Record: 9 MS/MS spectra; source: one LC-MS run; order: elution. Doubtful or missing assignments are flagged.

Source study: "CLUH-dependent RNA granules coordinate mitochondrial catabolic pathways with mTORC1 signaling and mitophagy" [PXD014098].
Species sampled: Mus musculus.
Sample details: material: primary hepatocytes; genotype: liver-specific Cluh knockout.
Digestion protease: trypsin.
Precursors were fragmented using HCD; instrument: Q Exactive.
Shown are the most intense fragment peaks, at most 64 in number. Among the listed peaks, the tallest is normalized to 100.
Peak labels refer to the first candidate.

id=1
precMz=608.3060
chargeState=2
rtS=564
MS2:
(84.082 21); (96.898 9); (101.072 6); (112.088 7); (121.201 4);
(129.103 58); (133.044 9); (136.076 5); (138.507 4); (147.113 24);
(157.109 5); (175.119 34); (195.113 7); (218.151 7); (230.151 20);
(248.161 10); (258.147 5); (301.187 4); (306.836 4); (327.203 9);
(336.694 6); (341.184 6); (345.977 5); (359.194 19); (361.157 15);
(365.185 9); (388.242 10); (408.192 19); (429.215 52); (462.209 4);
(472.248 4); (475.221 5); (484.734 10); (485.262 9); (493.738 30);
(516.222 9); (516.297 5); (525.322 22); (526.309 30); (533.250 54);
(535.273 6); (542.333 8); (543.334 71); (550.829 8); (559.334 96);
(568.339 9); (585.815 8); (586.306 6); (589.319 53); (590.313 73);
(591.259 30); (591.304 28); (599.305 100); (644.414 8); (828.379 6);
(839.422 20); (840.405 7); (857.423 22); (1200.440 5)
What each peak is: none
Matches: no peptide assigned

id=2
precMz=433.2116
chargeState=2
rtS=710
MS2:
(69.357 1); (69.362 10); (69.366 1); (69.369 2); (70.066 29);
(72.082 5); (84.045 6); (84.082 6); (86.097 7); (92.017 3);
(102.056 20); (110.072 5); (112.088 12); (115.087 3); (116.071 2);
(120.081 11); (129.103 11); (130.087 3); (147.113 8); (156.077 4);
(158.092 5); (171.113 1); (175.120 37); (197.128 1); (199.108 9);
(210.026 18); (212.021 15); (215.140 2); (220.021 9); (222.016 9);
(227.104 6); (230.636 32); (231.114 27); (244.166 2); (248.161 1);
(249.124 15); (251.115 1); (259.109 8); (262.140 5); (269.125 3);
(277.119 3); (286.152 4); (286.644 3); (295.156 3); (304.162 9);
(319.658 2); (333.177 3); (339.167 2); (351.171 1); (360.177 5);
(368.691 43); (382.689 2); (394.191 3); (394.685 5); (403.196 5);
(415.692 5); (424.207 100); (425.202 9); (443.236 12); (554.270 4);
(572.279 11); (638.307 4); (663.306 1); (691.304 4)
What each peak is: none
Matches: unidentified

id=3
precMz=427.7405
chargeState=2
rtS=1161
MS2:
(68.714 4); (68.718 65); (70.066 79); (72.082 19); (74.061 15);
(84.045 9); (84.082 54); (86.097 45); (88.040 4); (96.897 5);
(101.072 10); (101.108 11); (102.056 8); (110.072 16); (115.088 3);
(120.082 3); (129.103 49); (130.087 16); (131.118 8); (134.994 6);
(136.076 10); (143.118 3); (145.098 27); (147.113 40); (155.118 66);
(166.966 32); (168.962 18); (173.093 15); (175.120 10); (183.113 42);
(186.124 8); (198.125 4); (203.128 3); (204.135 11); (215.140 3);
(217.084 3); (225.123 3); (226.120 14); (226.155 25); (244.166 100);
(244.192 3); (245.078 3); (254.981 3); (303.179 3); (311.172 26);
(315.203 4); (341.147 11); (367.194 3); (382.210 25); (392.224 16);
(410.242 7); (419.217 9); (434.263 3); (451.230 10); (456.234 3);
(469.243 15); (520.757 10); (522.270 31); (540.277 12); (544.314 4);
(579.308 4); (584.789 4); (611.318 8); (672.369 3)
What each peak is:
147.113: y1
244.166: y2
315.203: y3
226.120: b2
540.277: b5
611.318: b6
129.103: y1-H2O
130.087: y1-NH3
226.155: y2-H2O
522.270: b5-H2O
101.072: a1
198.125: a2
70.066: P immonium
84.045: E-H2O immonium
84.082: K-NH3 immonium
101.108: K immonium
102.056: E immonium
Matches:
  QPEGKAPK, 0.35
  another sequence or form, 0.65

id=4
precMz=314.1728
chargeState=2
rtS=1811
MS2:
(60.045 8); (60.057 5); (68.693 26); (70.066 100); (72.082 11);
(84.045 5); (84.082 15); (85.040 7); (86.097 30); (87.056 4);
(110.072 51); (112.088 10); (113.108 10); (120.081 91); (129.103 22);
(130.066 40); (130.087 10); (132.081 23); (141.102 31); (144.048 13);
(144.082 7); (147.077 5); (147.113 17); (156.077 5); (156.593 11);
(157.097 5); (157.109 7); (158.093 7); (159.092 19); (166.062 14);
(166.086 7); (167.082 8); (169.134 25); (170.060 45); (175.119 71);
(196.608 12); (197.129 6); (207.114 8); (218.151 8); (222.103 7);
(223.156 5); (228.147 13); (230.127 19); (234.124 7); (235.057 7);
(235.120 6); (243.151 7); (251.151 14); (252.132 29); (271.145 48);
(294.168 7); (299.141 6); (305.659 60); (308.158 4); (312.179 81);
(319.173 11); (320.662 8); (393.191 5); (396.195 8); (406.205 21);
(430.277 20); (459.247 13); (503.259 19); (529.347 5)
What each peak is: none
Matches: no confident match

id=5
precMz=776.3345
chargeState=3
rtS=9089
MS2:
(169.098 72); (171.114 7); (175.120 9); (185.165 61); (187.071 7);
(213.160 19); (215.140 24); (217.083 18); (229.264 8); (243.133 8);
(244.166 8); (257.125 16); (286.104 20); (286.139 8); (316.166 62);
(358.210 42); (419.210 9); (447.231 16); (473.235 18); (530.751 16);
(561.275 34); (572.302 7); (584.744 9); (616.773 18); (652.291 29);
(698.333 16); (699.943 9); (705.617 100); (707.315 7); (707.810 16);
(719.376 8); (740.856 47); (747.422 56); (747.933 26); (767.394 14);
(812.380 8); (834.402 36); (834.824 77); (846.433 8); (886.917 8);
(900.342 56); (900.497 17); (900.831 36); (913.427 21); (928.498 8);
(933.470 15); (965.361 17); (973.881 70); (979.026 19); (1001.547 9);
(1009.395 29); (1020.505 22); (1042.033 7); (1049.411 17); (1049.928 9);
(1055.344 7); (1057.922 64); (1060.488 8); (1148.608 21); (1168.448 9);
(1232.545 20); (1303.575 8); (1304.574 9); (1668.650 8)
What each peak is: none
Matches: unknown

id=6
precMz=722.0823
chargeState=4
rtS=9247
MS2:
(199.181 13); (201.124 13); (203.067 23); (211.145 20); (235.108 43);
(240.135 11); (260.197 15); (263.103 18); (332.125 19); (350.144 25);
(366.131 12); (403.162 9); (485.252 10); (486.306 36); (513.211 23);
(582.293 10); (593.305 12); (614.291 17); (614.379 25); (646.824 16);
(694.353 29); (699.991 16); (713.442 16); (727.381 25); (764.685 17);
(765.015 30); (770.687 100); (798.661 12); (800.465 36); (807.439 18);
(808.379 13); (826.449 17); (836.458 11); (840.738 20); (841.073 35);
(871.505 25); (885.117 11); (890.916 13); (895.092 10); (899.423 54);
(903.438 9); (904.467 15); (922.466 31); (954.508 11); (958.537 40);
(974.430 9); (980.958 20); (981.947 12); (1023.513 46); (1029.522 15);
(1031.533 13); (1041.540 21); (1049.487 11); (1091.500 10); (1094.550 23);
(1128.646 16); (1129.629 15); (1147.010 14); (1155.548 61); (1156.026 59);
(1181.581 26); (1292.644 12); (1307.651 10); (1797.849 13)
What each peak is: none
Matches: unidentified
Seems to contain ions of: DFSATDLTEFAAR, 2+, precursor 722.34. Ions: b2 263.103, y5 593.305, y6 694.353, y7 807.439, y8 922.466, y9 1023.513, y10 1094.550, y11 1181.581

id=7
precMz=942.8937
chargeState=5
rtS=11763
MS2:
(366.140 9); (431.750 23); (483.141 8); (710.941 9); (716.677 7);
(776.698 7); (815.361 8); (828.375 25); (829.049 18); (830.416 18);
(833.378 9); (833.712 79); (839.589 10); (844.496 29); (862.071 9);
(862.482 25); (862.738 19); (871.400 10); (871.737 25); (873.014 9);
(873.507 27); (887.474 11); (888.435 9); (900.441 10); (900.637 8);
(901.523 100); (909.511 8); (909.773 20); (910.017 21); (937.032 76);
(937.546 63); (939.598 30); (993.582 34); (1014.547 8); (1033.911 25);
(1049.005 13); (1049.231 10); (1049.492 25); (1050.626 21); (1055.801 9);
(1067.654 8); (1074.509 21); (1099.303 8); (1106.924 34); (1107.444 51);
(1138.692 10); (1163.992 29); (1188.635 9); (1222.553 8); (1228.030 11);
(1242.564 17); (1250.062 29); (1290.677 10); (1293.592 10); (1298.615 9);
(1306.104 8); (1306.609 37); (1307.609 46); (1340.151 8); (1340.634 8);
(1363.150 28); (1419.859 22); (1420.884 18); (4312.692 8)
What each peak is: none
Matches: none found

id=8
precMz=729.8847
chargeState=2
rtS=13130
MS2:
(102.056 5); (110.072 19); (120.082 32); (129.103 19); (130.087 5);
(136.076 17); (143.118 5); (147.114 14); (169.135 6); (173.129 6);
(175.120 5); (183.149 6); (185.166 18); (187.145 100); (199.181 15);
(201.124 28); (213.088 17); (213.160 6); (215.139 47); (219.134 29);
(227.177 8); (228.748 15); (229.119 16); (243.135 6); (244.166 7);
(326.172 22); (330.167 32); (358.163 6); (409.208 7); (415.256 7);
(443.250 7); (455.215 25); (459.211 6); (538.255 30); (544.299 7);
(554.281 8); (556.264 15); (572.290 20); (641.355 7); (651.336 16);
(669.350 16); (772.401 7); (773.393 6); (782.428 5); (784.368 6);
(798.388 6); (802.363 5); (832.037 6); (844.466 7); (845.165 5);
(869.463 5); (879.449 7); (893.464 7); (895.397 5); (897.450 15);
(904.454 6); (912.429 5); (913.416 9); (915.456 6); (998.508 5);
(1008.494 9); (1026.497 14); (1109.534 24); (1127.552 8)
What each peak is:
147.114: y1
215.139: b2
544.299: b5
641.355: b6
129.103: y1-H2O
130.087: y1-NH3
897.450: y8-H2O
326.172: b3-H2O
187.145: a2
330.167: internal-EIS
102.056: E immonium
110.072: H immonium
Matches:
  ITEISPHSSKMTK, 0.50
  another sequence or form, 0.50

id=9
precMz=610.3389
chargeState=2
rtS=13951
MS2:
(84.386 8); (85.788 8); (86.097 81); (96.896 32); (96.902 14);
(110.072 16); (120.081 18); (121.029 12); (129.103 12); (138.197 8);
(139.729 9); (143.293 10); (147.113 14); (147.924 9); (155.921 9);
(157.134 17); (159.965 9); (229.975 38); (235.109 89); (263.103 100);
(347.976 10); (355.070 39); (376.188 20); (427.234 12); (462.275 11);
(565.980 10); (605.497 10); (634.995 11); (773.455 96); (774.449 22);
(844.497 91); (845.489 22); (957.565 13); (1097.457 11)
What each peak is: none
Matches: no peptide assigned